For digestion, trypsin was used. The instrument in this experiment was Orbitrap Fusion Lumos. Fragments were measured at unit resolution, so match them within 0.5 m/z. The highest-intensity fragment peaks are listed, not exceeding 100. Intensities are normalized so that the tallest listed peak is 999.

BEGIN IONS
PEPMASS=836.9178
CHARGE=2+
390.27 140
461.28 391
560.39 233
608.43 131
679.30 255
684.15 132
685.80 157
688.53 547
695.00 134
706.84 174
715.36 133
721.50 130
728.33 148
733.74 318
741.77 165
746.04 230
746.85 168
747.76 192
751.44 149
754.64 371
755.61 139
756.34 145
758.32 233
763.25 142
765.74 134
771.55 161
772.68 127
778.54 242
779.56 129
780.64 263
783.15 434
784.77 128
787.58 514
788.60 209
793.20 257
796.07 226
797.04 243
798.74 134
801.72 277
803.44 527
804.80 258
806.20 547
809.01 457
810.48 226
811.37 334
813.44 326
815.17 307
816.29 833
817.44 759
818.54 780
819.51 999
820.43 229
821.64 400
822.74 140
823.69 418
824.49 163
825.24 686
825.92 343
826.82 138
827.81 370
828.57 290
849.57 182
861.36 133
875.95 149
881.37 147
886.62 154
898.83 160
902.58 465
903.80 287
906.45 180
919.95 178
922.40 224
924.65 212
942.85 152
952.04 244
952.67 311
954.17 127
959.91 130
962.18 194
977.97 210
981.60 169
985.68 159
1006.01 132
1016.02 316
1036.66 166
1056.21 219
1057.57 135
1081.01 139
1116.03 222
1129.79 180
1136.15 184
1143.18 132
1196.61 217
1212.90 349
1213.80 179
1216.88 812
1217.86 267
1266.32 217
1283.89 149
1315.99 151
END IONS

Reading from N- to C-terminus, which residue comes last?
Arginine, i.e. R.

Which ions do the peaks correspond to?
390.27 = y3, 461.28 = y4, 560.39 = y5, 688.53 = y6, 787.58 = y7, 902.58 = y8, 1129.79 = y10, 1216.88 = y11, 1315.99 = y12, 771.55 = b7, 886.62 = b8, 985.68 = b9, 1212.90 = b11, 1283.89 = b12, 827.81 = precursor-H2O²⁺, 788.60 = y7+i, 1213.80 = b11+i, 1217.86 = y11+i

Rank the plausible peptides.
1. NENVSNLDVQVASQR, probability 99%

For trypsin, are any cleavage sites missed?
Zero missed sites.

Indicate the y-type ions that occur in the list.
y3, y4, y5, y6, y7, y8, y10, y11 and y12.